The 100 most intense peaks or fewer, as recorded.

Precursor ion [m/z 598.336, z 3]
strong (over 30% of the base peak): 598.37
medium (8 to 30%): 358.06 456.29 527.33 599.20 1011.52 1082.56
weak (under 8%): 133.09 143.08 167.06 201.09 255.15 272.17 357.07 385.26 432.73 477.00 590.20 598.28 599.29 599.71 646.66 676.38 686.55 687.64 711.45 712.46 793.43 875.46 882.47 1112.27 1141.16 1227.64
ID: SPLPFPATAEALAAALPR (very likely)
Modified residues: none; Explained intensity: 34%; Bonds covered: 7 of 17; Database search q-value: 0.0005; Measured neutral mass: 1791.986 Da
Assigned peaks:
  272.17 y2
  385.26 y3
  456.29 y4
  527.33 y5
  711.45 y7
  882.47 b9
  1011.52 b10
  1082.56 b11
  255.15 y2-NH3
  793.43 b8-H2O
  143.08 AA internal
  201.09 AE internal

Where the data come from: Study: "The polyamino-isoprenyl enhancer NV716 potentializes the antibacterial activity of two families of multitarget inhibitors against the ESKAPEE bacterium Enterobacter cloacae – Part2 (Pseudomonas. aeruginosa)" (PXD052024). In terms of species, the sample is from Pseudomonas aeruginosa BWHPSA046. Sample conditions: strain: PAO1; material: total cell lysate; extract: streptavidin enrichment of desthiobiotin-clicked proteins. Cleaved with trypsin. The mass spectrometer used for acquisition was Q Exactive Plus. Peaks come from MaxQuant's processed lists, in which most multiply charged fragments are given as 1+.